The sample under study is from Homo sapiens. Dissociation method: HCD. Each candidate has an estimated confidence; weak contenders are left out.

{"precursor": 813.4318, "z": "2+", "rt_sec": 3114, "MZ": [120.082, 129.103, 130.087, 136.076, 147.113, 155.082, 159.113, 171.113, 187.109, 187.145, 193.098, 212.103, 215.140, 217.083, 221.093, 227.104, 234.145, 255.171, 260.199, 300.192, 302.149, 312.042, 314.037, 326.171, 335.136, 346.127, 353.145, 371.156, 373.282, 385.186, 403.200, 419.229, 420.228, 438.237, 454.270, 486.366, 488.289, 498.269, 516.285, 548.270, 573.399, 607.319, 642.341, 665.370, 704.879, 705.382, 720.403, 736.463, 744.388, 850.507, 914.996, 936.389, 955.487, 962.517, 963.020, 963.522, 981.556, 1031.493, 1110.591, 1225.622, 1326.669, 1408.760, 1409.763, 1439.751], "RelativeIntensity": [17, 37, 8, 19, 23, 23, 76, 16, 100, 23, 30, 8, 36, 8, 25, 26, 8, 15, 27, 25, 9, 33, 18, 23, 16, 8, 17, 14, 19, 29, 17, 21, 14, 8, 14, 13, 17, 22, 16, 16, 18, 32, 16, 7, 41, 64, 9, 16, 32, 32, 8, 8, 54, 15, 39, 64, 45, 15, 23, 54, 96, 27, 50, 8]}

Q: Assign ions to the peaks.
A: {"y1-H2O": 129.103, "y1-NH3": 130.087, "immonium Y": 136.076, "y1": 147.113, "a2": 159.113, "b2": 187.109, "int. IT-CO": 187.145, "int. IT": 215.140, "int. TD": 217.083, "y2": 260.199, "b3": 300.192, "int. TDE": 346.127, "y3": 373.282, "y4": 486.366, "y5": 573.399, "y6": 736.463, "y7": 850.507, "y8": 981.556, "y9": 1110.591, "y10": 1225.622, "y11": 1326.669, "y12": 1439.751}

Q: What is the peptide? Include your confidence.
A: SVITDEMNYSLILK
Confidence: 0.99